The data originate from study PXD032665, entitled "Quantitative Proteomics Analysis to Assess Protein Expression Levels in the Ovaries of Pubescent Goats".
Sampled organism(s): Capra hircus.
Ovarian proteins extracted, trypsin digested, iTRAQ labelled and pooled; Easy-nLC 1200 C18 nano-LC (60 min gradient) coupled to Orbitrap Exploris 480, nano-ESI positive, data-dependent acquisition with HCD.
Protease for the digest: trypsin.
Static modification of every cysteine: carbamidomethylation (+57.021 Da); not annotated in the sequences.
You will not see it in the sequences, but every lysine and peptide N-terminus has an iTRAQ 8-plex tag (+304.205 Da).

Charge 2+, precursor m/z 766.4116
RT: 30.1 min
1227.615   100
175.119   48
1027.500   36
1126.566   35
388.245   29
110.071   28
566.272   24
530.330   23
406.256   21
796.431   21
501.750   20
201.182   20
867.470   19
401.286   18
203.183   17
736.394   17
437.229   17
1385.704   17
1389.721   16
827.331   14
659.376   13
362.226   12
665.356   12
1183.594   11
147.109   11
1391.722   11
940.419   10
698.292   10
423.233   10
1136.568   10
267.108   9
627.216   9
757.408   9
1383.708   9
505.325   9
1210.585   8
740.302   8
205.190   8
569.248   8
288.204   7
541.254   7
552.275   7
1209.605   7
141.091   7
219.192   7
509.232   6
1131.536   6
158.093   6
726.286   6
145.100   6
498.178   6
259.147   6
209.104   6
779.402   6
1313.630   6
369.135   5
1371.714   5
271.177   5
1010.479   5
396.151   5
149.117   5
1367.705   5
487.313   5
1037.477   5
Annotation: 175.119 [y1] | 1027.500 [y8] | 1126.566 [y9] | 110.071 [immonium H] | 566.272 [b7²⁺] | 530.330 [y4] | 406.256 [b1] | 796.431 [y6] | 501.750 [b6²⁺] | 867.470 [y7] | 401.286 [y3] | 736.394 [b4] | 437.229 [b5²⁺] | 659.376 [y5] | 665.356 [b3] | 267.108 [internal HE] | 757.408 [prec-H2O²⁺] | 505.325 [b2] | 288.204 [y2] | 509.232 [internal HEEL] | 1131.536 [b7] | 158.093 [y1-NH3] | 498.178 [internal CAHE] | 209.104 [internal AH] | 779.402 [y6-NH3] | 369.135 [internal CAH] | 271.177 [y2-NH3] | 1010.479 [y8-NH3] | 396.151 [internal HEE] | 487.313 [b2-H2O]
Possible peptides:
1) TVCAHEELLR (prob. 99%)
Modifications: only the fixed ones | Elemental formula: C58[13C]7H110N19[15N]O20S | Calculated mass: 1530.8131 Da | Precursor error: -2.9 ppm | Intensity explained: 51% | Bond coverage: 9 of 9 | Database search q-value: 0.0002 | From protein: Microfibril associated protein 2 (MFAP2, A0A452F4U8) | Residues: 142-151